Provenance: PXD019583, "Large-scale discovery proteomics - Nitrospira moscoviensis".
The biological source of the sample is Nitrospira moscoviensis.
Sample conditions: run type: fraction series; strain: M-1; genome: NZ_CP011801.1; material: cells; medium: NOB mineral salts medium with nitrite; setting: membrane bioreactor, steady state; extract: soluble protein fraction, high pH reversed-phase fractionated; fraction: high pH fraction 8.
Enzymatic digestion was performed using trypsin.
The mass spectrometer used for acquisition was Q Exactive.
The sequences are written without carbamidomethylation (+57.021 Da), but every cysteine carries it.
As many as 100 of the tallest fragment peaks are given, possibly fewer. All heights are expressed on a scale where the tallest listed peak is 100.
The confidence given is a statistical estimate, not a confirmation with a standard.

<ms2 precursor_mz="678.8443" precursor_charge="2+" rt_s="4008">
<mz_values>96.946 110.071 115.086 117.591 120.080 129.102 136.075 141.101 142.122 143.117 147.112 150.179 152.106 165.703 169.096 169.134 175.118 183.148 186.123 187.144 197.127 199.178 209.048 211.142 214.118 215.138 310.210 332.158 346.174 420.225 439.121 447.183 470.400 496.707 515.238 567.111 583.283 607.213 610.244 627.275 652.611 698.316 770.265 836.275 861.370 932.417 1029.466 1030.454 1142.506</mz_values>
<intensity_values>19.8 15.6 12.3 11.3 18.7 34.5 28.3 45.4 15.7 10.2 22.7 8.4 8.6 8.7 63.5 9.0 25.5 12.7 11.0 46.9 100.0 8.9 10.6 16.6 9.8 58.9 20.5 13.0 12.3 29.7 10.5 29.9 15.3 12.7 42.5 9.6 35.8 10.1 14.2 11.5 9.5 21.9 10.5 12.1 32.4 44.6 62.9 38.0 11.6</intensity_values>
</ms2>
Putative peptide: LTLPAYDYCIK
Confidence in the match: 0.99
Competing matches: none found
PTMs: only the fixed ones
Chemical formula: C63H97N13O18S
Calculated monoisotopic mass: 1355.6795 Da
Precursor error: -4.0 ppm
Bond coverage: 8 of 10
Protein match: Glycine--tRNA ligase alpha subunit (glyQ, A0A0K2GF60)
Residues: 231-241
Organism: Nitrospira moscoviensis
Neutral mass: 1355.674 Da
Explained peaks: {"y1-H2O": 129.102, "Y immonium": 136.075, "int(PA-CO)": 141.101, "y1": 147.112, "int(PA)": 169.096, "int(LP-CO)": 183.148, "a2": 187.144, "b2-H2O": 197.127, "int(LP)": 211.142, "b2": 215.138, "b3-H2O": 310.210, "int(PAY)": 332.158, "y3": 420.225, "int(PAYD)": 447.183, "y8++": 515.238, "y4": 583.283, "int(PAYDY)": 610.244, "y5": 698.316, "y6": 861.370, "y7": 932.417, "y8": 1029.466}